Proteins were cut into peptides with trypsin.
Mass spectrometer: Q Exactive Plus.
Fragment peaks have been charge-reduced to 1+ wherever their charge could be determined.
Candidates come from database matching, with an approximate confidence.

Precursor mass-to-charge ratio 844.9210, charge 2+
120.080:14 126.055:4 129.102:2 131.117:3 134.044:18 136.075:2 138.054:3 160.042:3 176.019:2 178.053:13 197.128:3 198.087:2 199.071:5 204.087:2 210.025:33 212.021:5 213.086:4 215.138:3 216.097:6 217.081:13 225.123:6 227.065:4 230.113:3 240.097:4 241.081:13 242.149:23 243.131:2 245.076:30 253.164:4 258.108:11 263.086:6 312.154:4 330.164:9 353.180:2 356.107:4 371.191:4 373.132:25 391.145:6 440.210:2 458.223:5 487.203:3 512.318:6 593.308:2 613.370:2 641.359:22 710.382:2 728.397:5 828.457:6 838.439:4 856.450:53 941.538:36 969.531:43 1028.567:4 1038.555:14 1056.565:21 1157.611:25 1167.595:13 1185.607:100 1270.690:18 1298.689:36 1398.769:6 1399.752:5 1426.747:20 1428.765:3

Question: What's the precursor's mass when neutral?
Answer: Mass (neutral) 1687.827 Da, computed as (m/z − 1.00728) × 2.

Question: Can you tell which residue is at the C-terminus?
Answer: Aspartate [D].

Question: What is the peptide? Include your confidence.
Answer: IRELESQISELQED
Estimated confidence: very strong, 99%
Not ruled out: -

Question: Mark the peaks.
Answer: b10 1185.61 | b7 856.45 | b8 969.53 | b11 1298.69 | a8 941.54 | y2-H2O 245.08 | a10 1157.61 | y3-H2O 373.13 | internal-QI 242.15 | b5 641.36 | b9 1056.57 | b12 1426.75 | y1 134.04 | a11 1270.69 | b9-H2O 1038.56 | internal-ES 217.08 | b10-H2O 1167.60 | internal-QE 258.11 | internal-LES 330.16 | y3 391.15 | internal-EL-H2O 225.12 | y2 263.09 | a7 828.46 | b4 512.32 | internal-SQ 216.10 | internal-LESQ 458.22 | internal-ES-H2O 199.07 | b6 728.40 | internal-ELQ 371.19 | b7-H2O 838.44 | internal-LES-H2O 312.15 | b2-NH3 253.16 | internal-QE-H2O 240.10 | a9 1028.57 | y4-NH3 487.20 | internal-QE-CO 230.11 | internal-EL-CO 215.14 | b10++ 593.31 | internal-EL 243.13 | internal-SQ-H2O 198.09 | internal-ELQ-H2O 353.18 | b6-H2O 710.38

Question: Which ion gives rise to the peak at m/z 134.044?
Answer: The ion y1 accounts for m/z 134.044: the last residue (D), charge 1+.

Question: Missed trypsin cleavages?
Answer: 1 found, after R2.

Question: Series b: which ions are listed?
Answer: b4, b5, b6, b7, b8, b9, b10, b11 and b12.

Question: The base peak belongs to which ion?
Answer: Peak at m/z 1185.607, assigned b10: the first 10 residues (IRELESQISE), charge 1+.